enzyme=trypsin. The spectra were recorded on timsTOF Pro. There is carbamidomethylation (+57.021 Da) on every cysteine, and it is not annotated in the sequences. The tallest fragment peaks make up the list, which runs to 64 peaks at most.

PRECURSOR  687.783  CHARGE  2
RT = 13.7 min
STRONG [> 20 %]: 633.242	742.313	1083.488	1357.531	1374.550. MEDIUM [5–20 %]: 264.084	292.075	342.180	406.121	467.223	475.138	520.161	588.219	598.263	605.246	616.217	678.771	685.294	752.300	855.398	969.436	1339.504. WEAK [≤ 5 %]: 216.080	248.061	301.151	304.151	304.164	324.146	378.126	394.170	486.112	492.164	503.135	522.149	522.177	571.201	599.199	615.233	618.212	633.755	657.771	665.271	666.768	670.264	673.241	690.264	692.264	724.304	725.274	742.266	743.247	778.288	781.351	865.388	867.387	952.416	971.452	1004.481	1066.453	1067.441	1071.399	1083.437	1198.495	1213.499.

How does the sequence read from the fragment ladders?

The precursor has m/z 687.783 and charge 2+, which gives a neutral mass of 1373.551 Da.

Series: y; read from: C-terminus; start: water plus a proton (19.018):
y2 304.164: +285.146 = perhaps E + R, or V + W (order unknown)
y3 467.223: +163.059 = Y
y4 598.263: +131.040 = M
y5 685.294: +87.031 = S
y6 742.313: +57.019 = G
y7 855.398: +113.085 = L/I
y8 969.436: +114.038 = N
y9 1083.488: +114.052 = N
How far from the last y ion to MH+? 291.07 = perhaps C(+57.02) + M (order unknown)

b series, reading in from the N-terminus, initial value a proton (1.007):
b2 292.075: +291.068 = perhaps C(+57.02) + M (order unknown)
b3 406.121: +114.046 = N
b4 520.161: +114.040 = N
b5 633.242: +113.081 = L/I
b6 690.264: +57.022 = G
b? 1071.399: +381.135 = a gap that this step does not resolve
Remainder from the last b ion to MH+ minus water: 285.15 = perhaps E + R, or V + W (order unknown)

So far the sequence reads <291.068>NNLGSMY<285.146>, with masses in place of the unread parts. Any L could be I.

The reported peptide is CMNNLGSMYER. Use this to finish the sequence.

C(+57.02)M weighs 291.071, for the gap of 291.068.
ER weighs 285.144, for the gap of 285.146.
Peptide mass: 1373.553 Da (calculated).

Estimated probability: 99%
Annotated peaks: 304.16 y2+, 467.22 y3+, 598.26 y4+, 685.29 y5+, 742.31 y6+, 855.40 y7+, 969.44 y8+, 1083.49 y9+, 292.08 b2+, 406.12 b3+, 520.16 b4+, 633.24 b5+, 690.26 b6+, 1071.40 b9+, 724.30 y6-H2O+, 952.42 y8-NH3+, 1066.45 y9-NH3+, 503.14 b4-NH3+, 615.23 b5-H2O+, 616.22 b5-NH3+, 673.24 b6-NH3+, 264.08 a2+, 378.13 a3+, 492.16 a4+, 605.25 a5+, 678.77 p-H2O++, 1374.55 p+